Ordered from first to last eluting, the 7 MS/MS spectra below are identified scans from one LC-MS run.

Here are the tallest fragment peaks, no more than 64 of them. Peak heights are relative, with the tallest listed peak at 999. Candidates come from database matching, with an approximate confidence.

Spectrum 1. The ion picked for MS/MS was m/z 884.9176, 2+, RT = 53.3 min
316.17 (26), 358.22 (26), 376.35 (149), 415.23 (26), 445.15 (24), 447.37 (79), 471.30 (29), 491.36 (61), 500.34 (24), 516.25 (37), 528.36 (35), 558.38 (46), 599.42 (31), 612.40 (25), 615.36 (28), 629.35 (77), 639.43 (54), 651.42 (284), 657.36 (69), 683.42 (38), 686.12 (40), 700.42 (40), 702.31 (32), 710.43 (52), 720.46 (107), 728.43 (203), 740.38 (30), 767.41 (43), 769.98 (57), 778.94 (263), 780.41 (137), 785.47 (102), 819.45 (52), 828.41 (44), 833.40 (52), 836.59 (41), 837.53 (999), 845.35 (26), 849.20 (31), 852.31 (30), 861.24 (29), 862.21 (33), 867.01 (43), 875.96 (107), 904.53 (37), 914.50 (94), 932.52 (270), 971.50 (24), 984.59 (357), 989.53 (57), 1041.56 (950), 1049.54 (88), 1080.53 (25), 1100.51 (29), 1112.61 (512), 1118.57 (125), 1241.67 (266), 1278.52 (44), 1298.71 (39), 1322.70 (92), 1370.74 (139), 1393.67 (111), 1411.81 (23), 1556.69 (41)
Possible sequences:
1. LVGEEEAGFGEC(+57.02)DK(+229.16) 0.99
Mods: carbamidomethylation on C12 and a TMT 6/10/11-plex tag on K14; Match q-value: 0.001; Observed mass: 1767.821 Da
Marked peaks:
| m/z | ion |
|---|---|
| 376.35 | y1 |
| 491.36 | y2 |
| 651.42 | y3 |
| 780.41 | y4 |
| 837.53 | y5 |
| 984.59 | y6 |
| 1041.56 | y7 |
| 1112.61 | y8 |
| 1241.67 | y9 |
| 1370.74 | y10 |
| 686.12 | y10^2 |
| 1556.69 | y12 |
| 778.94 | y12^2 |
| 828.41 | y13^2 |
| 528.36 | b5 |
| 657.36 | b6 |
| 728.43 | b7 |
| 785.47 | b8 |
| 932.52 | b9 |
| 989.53 | b10 |
| 1118.57 | b11 |
| 1278.52 | b12 |
| 1393.67 | b13 |
| 639.43 | b6-H2O |
| 710.43 | b7-H2O |
| 767.41 | b8-H2O |
| 914.50 | b9-H2O |
| 971.50 | b10-H2O |
| 1100.51 | b11-H2O |
| 500.34 | a5 |
| 629.35 | a6 |
| 700.42 | a7 |
| 904.53 | a9 |
| 875.96 | prec-H2O^2 |

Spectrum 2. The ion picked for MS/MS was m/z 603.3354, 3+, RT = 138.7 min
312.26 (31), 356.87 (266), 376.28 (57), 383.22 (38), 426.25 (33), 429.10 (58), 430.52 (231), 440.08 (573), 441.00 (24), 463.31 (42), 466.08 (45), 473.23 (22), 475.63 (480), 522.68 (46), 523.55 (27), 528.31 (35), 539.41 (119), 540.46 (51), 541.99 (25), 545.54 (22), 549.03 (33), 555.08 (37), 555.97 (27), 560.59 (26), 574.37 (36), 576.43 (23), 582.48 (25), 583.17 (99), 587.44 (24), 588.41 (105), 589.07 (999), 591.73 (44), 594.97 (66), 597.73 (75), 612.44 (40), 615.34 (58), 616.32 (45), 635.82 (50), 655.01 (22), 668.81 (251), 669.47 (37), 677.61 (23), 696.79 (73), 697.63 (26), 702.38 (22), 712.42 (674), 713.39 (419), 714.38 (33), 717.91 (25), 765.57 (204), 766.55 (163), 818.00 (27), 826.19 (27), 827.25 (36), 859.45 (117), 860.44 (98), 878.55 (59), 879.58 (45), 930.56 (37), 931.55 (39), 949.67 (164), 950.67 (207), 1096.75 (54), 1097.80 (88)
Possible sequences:
1. (+229.16)-PVLPELAFPSSEHR 0.99
Mods: a TMT 6/10/11-plex tag on the N-terminus; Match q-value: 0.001; Observed mass: 1806.984 Da
Marked peaks:
| m/z | ion |
|---|---|
| 312.26 | y2 |
| 528.31 | y4 |
| 615.34 | y5 |
| 712.42 | y6 |
| 356.87 | y6^2 |
| 859.45 | y7 |
| 430.52 | y7^2 |
| 930.56 | y8 |
| 426.25 | b2 |
| 539.41 | b3 |
| 765.57 | b5 |
| 878.55 | b6 |
| 440.08 | b6^2 |
| 949.67 | b7 |
| 475.63 | b7^2 |
| 1096.75 | b8 |
| 588.41 | b9-H2O^2 |
| 540.46 | b3 M+1 |

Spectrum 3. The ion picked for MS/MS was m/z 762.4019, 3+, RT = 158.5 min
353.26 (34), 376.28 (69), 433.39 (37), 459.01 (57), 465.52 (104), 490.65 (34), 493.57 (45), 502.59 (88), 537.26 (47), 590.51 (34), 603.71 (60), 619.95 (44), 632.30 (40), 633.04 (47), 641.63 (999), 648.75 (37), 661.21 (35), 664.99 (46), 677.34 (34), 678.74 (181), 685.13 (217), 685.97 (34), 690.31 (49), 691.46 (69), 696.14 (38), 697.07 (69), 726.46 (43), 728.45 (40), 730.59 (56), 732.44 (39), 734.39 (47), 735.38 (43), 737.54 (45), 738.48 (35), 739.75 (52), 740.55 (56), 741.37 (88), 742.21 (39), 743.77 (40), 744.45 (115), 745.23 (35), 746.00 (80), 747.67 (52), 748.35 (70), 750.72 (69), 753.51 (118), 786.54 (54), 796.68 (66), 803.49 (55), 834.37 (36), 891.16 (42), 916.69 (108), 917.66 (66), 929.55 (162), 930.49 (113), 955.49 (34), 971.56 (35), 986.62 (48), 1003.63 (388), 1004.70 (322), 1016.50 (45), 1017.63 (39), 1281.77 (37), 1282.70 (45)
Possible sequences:
1. (+229.16)-SPFEIISPPASPPEM(+15.99)VGQR as its M+1 isotope 0.90
Mods: a TMT 6/10/11-plex tag on the N-terminus and oxidation on M15; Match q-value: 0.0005; Observed mass: 2284.184 Da (M+1 peak)
Marked peaks:
| m/z | ion |
|---|---|
| 929.55 | y8 |
| 465.52 | y8^2 |
| 1016.50 | y9 |
| 1281.77 | y12 |
| 641.63 | y12^2 |
| 685.13 | y13^2 |
| 741.37 | y14^2 |
| 690.31 | b4 |
| 803.49 | b5 |
| 916.69 | b6 |
| 1003.63 | b7 |
| 502.59 | b7^2 |
| 678.74 | b11^2 |
| 917.66 | b6 M+1 |
| 930.49 | y8 M+1 |

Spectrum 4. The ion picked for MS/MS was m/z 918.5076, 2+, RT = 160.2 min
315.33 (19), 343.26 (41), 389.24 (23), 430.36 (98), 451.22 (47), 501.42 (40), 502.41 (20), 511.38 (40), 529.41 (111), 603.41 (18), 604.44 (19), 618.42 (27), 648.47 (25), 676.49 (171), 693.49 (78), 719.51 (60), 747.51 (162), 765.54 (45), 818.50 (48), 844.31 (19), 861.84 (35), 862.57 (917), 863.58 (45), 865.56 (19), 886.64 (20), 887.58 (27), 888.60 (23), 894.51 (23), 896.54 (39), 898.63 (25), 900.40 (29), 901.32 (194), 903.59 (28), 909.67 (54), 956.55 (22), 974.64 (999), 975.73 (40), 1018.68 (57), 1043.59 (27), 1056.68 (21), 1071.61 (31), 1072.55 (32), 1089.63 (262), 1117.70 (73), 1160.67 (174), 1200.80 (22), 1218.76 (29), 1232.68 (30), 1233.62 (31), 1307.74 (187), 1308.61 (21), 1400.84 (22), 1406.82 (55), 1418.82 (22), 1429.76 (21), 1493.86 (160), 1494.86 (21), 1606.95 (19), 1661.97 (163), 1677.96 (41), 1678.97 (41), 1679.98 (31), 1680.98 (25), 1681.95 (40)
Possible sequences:
1. (+229.16)-LSVFAN(+0.98)GVVTSIQDR 0.99
Mods: a TMT 6/10/11-plex tag on the N-terminus and deamidation on N6; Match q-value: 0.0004; Observed mass: 1835.001 Da
Marked peaks:
| m/z | ion |
|---|---|
| 618.42 | y5 |
| 818.50 | y7 |
| 974.64 | y9 |
| 1089.63 | y10 |
| 1160.67 | y11 |
| 1307.74 | y12 |
| 1406.82 | y13 |
| 1493.86 | y14 |
| 343.26 | b1 |
| 430.36 | b2 |
| 529.41 | b3 |
| 676.49 | b4 |
| 747.51 | b5 |
| 862.57 | b6 |
| 1018.68 | b8 |
| 1117.70 | b9 |
| 1218.76 | b10 |
| 1418.82 | b12 |
| 1661.97 | b14 |
| 956.55 | y9-H2O |
| 1071.61 | y10-H2O |
| 1072.55 | y10-NH3 |
| 511.38 | b3-H2O |
| 1200.80 | b10-H2O |
| 1400.84 | b12-H2O |
| 315.33 | a1 |
| 501.42 | a3 |
| 648.47 | a4 |
| 909.67 | prec-H2O^2 |
| 863.58 | b6 M+1 |
| 975.73 | y9 M+1 |
| 1308.61 | y12 M+1 |
| 1494.86 | y14 M+1 |

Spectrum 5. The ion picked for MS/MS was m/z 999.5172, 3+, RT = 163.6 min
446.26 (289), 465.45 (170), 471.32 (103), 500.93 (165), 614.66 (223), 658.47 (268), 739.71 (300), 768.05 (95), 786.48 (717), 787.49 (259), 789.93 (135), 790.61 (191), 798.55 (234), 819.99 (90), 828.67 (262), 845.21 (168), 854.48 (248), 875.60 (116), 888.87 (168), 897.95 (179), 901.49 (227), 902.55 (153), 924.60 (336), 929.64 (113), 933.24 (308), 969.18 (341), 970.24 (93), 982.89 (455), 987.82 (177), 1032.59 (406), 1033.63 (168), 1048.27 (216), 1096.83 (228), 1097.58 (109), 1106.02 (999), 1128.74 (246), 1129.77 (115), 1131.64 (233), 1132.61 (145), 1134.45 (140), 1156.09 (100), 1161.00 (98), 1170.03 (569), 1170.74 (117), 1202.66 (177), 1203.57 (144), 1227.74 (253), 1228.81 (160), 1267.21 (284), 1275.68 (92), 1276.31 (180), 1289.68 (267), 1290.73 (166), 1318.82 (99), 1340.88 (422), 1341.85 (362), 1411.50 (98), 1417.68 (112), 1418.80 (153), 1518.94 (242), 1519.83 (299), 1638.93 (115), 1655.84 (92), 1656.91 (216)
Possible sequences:
1. (+229.16)-IQVNNMAQVLHTQSAVMDGAPDSALR as its M+1 isotope 0.90
Mods: a TMT 6/10/11-plex tag on the N-terminus; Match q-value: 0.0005; Observed mass: 2995.530 Da (M+1 peak)
Marked peaks:
| m/z | ion |
|---|---|
| 446.26 | y4 |
| 658.47 | y6 |
| 786.48 | y8 |
| 901.49 | y9 |
| 1032.59 | y10 |
| 1131.64 | y11 |
| 1202.66 | y12 |
| 1289.68 | y13 |
| 1417.68 | y14 |
| 1518.94 | y15 |
| 1655.84 | y16 |
| 828.67 | y16^2 |
| 471.32 | b2 |
| 798.55 | b5 |
| 929.64 | b6 |
| 1128.74 | b8 |
| 1227.74 | b9 |
| 1340.88 | b10 |
| 739.71 | b11^2 |
| 789.93 | b12^2 |
| 933.24 | b15^2 |
| 982.89 | b16^2 |
| 1048.27 | b17^2 |
| 1106.02 | b18^2 |
| 1134.45 | b19^2 |
| 1170.03 | b20^2 |
| 1275.68 | b22^2 |
| 1411.50 | b25^2 |
| 845.21 | b13-H2O^2 |
| 1096.83 | b18-H2O^2 |
| 787.49 | y8 M+1 |
| 902.55 | y9 M+1 |
| 1033.63 | y10 M+1 |
| 1129.77 | b8 M+1 |
| 1132.61 | y11 M+1 |
| 1203.57 | y12 M+1 |
| 1228.81 | b9 M+1 |
| 1290.73 | y13 M+1 |
| 1341.85 | b10 M+1 |

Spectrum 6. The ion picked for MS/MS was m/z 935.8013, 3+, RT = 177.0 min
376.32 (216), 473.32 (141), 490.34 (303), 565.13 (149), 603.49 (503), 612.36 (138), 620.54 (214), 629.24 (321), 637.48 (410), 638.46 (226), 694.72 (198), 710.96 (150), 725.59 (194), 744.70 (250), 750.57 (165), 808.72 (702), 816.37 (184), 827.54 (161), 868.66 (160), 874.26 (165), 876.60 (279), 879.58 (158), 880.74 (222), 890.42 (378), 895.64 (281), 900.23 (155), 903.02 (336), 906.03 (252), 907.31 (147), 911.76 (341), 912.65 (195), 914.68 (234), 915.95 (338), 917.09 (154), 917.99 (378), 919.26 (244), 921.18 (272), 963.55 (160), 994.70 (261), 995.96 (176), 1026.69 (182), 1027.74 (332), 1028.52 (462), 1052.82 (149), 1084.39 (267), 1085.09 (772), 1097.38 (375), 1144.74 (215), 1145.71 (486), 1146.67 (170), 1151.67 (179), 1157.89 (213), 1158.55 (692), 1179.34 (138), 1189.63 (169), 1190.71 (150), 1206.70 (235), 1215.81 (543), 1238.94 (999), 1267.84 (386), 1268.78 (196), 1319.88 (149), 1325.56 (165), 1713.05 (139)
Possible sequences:
1. (+229.16)-HDAVYGPADTMVQYM(+15.99)ELFNK(+229.16) as its M+2 isotope 0.90
2. (+229.16)-HDAVYGPADTMVQ(+0.98)YM(+15.99)ELFNK(+229.16) as its M+1 isotope 0.10
Mods: a TMT 6/10/11-plex tag on the N-terminus, oxidation on M15 and a TMT 6/10/11-plex tag on K20; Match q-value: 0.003; Observed mass: 2804.382 Da (M+2 peak)
Marked peaks, assuming the first:
| m/z | ion |
|---|---|
| 376.32 | y1 |
| 490.34 | y2 |
| 637.48 | y3 |
| 750.57 | y4 |
| 879.58 | y5 |
| 1026.69 | y6 |
| 1189.63 | y7 |
| 917.99 | y13^2 |
| 629.24 | b10^2 |
| 694.72 | b11^2 |
| 1027.74 | b16^2 |
| 1084.39 | b17^2 |
| 1157.89 | b18^2 |
| 473.32 | y2-NH3 |
| 638.46 | y3 M+1 |
| 1190.71 | y7 M+1 |

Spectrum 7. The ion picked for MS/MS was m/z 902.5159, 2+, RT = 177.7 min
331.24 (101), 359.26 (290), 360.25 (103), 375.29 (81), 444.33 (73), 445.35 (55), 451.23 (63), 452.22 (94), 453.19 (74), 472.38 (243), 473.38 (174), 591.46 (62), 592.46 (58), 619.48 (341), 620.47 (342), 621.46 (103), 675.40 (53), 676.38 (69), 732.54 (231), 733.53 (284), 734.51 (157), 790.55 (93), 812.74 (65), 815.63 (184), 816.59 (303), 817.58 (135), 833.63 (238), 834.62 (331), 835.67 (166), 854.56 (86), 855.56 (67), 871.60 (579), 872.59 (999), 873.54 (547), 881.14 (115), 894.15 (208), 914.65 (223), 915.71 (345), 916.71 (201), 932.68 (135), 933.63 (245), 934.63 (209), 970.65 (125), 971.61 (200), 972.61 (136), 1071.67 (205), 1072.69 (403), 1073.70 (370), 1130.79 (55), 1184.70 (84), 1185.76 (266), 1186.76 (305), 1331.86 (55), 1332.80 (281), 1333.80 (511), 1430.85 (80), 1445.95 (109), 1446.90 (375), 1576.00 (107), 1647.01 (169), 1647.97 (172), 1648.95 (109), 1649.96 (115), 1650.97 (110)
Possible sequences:
1. (+229.16)-EIFLTVPVGGGESLR as its M+1 isotope 0.99
Mods: a TMT 6/10/11-plex tag on the N-terminus; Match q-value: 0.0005; Observed mass: 1803.017 Da (M+1 peak)
Marked peaks:
| m/z | ion |
|---|---|
| 375.29 | y3 |
| 675.40 | y7 |
| 871.60 | y9 |
| 970.65 | y10 |
| 1071.67 | y11 |
| 1184.70 | y12 |
| 1331.86 | y13 |
| 359.26 | b1 |
| 472.38 | b2 |
| 619.48 | b3 |
| 732.54 | b4 |
| 833.63 | b5 |
| 932.68 | b6 |
| 1185.76 | b9 |
| 854.56 | y9-NH3 |
| 815.63 | b5-H2O |
| 914.65 | b6-H2O |
| 331.24 | a1 |
| 444.33 | a2 |
| 591.46 | a3 |
| 360.25 | b1 M+1 |

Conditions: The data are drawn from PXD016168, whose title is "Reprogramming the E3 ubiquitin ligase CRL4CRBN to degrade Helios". Sample species: Homo sapiens. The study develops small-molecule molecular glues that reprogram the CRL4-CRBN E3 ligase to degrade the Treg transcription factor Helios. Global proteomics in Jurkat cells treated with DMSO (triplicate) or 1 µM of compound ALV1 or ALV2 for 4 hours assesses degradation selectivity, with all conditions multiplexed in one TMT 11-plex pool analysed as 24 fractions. Proteolysis was carried out with trypsin. Recorded with CID fragmentation (instrument: Orbitrap Fusion Lumos). Fragment masses are of low resolution, good to about 0.5 m/z.